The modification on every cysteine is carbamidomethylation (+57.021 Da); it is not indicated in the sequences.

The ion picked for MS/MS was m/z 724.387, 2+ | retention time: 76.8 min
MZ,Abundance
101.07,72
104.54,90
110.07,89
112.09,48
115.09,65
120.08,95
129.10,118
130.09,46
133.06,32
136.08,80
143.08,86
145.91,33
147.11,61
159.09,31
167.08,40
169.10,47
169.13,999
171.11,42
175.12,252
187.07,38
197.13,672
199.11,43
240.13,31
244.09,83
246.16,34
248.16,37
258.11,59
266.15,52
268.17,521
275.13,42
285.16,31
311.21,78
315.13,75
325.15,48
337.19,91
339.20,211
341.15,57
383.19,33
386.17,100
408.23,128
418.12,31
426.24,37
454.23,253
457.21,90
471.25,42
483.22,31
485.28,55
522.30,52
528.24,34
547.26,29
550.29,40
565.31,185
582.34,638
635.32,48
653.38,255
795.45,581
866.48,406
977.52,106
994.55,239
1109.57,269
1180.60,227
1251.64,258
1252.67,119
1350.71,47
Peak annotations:
| m/z | ion |
|---|---|
| 175.12 | y1 |
| 246.16 | y2 |
| 485.28 | y5 |
| 582.34 | y6 |
| 653.38 | y7 |
| 795.45 | y9 |
| 866.48 | y10 |
| 994.55 | y11 |
| 1109.57 | y12 |
| 1180.60 | y13 |
| 1251.64 | y14 |
| 1350.71 | y15 |
| 197.13 | b2 |
| 268.17 | b3 |
| 339.20 | b4 |
| 454.23 | b5 |
| 565.31 | y6-NH3 |
| 977.52 | y11-NH3 |
| 635.32 | b7-H2O |
| 169.13 | a2 |
| 311.21 | a4 |
| 426.24 | a5 |
| 115.09 | int(AA-CO) |
| 143.08 | int(AA) |
| 169.10 | int(AP) |
| 171.11 | int(VA) |
| 187.07 | int(AD) |
| 240.13 | int(AAP) |
| 244.09 | int(DQ) |
| 258.11 | int(AAD) |
| 266.15 | int(APP) |
| 285.16 | int(AAAA) |
| 315.13 | int(ADQ) |
| 337.19 | int(AAPP) |
| 386.17 | int(AADQ) |
| 408.23 | int(PPAAA) |
| 101.07 | imm. Q |
| 112.09 | imm. R-NH3 |
Sequence: PVAADQAAAAPPAAAR (confident)
Modified residues: none | Elemental formula: C62H102N20O20 | Calculated mass: 1446.7579 Da | Matched intensity: 84% | Bonds covered: 12 of 15 | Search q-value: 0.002 | Protein: Imidazole glycerol phosphate synthase subunit HisH (hisH, Q7WDY1) | Protein's organism: Bordetella bronchiseptica | Cleavage: one end was not made by the enzyme | Order not fixed by the main ion series: P12-A14

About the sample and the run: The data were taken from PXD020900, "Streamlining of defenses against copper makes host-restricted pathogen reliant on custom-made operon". Sample from Bordetella bronchiseptica. Recorded for this sample: material: cells; medium: Stainer-Scholte medium. Proteolytic enzyme: trypsin. The mass spectrometer was Q Exactive.